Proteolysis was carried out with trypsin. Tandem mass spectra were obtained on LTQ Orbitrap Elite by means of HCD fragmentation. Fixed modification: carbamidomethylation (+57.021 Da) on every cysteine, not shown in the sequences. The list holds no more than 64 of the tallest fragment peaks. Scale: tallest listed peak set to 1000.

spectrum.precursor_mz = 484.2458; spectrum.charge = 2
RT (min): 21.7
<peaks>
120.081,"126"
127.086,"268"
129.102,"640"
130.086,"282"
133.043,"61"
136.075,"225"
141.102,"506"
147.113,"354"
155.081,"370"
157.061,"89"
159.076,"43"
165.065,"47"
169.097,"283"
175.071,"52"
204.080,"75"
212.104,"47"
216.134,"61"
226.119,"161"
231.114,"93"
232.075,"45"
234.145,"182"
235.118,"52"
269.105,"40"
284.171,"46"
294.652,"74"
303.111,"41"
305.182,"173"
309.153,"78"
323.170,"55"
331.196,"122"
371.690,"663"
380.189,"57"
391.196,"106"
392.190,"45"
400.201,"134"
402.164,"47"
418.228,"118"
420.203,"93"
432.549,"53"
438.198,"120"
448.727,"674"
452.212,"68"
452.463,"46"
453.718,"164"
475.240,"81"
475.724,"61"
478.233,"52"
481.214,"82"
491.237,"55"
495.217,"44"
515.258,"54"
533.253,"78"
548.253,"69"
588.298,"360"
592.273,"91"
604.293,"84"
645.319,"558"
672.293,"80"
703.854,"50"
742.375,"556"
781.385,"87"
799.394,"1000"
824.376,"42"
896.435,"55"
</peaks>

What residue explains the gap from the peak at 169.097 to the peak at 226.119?
That is a gap of 57.022, so it matches glycine (G) (residue mass 57.021).

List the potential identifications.
APGPGPADASK [0.99]

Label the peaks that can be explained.
127.086 PG-CO internal | 129.102 y1-H2O | 130.086 y1-NH3 | 141.102 a2 | 147.113 y1 | 155.081 PG internal | 159.076 AS internal | 169.097 b2 | 212.104 GPG internal | 216.134 y2-H2O | 226.119 b3 | 234.145 y2 | 294.652 y6++ | 305.182 y3 | 309.153 PGPG internal | 323.170 b4 | 371.690 y8++ | 380.189 b5 | 391.196 y9-H2O++ | 400.201 y9++ | 438.198 PGPAD internal | 448.727 y10++ | 475.240 parent-H2O++ | 588.298 y6 | 645.319 y7 | 742.375 y8 | 781.385 y9-H2O | 799.394 y9

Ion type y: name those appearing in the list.
y1, y2, y3, y6, y7, y8, y9 and y10.

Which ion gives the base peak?
Ion y9 is the peak at m/z 799.394: the last 9 residues (GPGPADASK), charge 1+.

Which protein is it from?
Filamin-A (FLNA, P21333), residues 2549 to 2559.